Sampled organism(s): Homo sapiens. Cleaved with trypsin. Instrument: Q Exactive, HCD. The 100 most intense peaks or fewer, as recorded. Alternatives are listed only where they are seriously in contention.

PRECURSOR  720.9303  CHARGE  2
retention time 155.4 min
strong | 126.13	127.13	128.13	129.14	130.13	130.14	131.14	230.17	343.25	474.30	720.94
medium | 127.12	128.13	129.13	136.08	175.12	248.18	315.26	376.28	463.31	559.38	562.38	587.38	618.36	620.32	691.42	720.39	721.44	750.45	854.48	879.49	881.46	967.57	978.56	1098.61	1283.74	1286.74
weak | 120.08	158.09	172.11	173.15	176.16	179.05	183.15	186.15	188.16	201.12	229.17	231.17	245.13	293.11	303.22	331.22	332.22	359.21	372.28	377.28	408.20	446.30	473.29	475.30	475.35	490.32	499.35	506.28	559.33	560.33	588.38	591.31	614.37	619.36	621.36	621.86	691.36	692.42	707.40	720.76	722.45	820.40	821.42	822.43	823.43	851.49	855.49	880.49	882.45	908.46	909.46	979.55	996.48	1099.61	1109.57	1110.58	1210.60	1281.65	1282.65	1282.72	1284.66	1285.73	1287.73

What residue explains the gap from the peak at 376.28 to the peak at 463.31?
The gap comes to 87.03. The residue that fits is serine (S), residue mass 87.03.

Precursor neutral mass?
Neutral mass: 1439.846 Da; formula: (m/z − 1.00728) × 2.

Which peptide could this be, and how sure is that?
(+229.16)-LMIYEVSK(+229.16) [99%]

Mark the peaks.
y1: 376.28
y2: 463.31
y3: 562.38
y4: 691.42
y5: 854.48
y6: 967.57
y7: 1098.61
b1: 343.25
b2: 474.30
b3: 587.38
b4: 750.45
b5: 879.49
b6: 978.56
a1: 315.26
a2: 446.30
a3: 559.38
a4: 722.45
a5: 851.49
parent^2: 720.94
internal-MI: 245.13
internal-YE: 293.11
internal-MIY: 408.20
Y immonium: 136.08
tag ion: 230.17
reporter: 126.13
reporter: 127.12
reporter: 127.13
reporter: 128.13
reporter: 128.13
reporter: 129.13
reporter: 129.14
reporter: 130.13
reporter: 130.14
reporter: 131.14
tag ion M+1: 231.17
y1 M+1: 377.28
b2 M+1: 475.30
b3 M+1: 588.38
y4 M+1: 692.42
parent^2 M+1: 721.44
y5 M+1: 855.49
b5 M+1: 880.49
b6 M+1: 979.55
y7 M+1: 1099.61